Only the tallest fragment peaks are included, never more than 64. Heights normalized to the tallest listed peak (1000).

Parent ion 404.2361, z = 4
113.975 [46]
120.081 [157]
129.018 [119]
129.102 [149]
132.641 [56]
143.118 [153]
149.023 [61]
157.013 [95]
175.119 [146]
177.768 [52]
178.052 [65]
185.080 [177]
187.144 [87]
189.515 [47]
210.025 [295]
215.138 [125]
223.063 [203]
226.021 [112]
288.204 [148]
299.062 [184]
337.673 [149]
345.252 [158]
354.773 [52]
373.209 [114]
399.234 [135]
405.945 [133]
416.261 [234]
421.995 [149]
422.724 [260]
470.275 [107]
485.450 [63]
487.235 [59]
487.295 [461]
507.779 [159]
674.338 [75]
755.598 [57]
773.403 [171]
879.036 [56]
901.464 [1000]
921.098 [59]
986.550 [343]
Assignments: y1 = 175.12; y2 = 288.20; b6^2+ = 337.67; y3-17 = 399.23; y3 = 416.26; b8^2+ = 422.72; y4-17 = 470.28; y4 = 487.30; b10^2+ = 507.78; b6 = 674.34; b7 = 773.40; b9 = 901.46
Best match: [Carbamidomethyl]-ALHGTHVAGIIAQIR
Confidence: uncertain, 40%
Not ruled out: ALHGTH[Carbamidomethyl]VAGIIAQIR, outside chance, 15%; ALH[Carbamidomethyl]GTHVAGIIAQIR, outside chance, 15%

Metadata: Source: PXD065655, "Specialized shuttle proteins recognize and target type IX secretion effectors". Sample species: Flavobacterium johnsoniae. Experimental condition: strain: CJ1827 (streptomycin-resistant derivative of ATCC 17061); material: cell lysate; medium: Casitone Yeast Extract (CYE); extract: anti-GFP co-immunoprecipitation after DSSO cross-linking. Peptides were produced with trypsin as the protease. Mass spectrometer used: Q Exactive Plus. Fragments with a clear isotope pattern were recalculated as singly charged ions.